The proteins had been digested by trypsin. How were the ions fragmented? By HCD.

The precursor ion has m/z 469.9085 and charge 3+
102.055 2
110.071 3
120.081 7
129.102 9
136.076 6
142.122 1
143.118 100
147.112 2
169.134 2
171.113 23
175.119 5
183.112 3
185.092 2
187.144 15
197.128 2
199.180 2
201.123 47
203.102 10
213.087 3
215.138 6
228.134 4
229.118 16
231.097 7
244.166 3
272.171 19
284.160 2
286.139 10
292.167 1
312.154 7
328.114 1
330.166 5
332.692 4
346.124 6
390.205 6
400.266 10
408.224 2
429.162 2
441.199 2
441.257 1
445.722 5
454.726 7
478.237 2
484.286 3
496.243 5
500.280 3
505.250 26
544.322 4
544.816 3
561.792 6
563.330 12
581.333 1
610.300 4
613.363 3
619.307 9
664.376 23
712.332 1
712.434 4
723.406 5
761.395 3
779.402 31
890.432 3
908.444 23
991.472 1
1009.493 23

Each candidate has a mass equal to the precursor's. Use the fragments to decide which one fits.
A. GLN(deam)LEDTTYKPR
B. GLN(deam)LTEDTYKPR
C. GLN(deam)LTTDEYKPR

Choice B, GLN(deam)LTEDTYKPR. b and y ions matched: 12 for A, 16 for B and 13 for C.

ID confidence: confident, 99%
Interpreted peaks:
- 175.119: y1+
- 272.171: y2+
- 400.266: y3+
- 563.330: y4+
- 664.376: y5+
- 332.692: y5++
- 779.402: y6+
- 390.205: y6++
- 908.444: y7+
- 454.726: y7++
- 1009.493: y8+
- 505.250: y8++
- 561.792: y9++
- 619.307: y10++
- 171.113: b2+
- 286.139: b3+
- 761.395: y6-H2O+
- 890.432: y7-H2O+
- 445.722: y7-H2O++
- 496.243: y8-H2O++
- 610.300: y10-H2O++
- 143.118: a2+
- 187.144: int(LT-CO)
- 197.128: int(LT-H2O)
- 201.123: int(LN(deam)-CO)
- 203.102: int(TE-CO)
- 213.087: int(TE-H2O)
- 215.138: int(LT)
- 229.118: int(LN(deam))
- 231.097: int(TE)
- 292.167: int(YK)
- 312.154: int(N(deam)LT-H2O)
- 328.114: int(TED-H2O)
- 330.166: int(N(deam)LT)
- 346.124: int(TED)
- 102.055: imm(E)
- 136.076: imm(Y)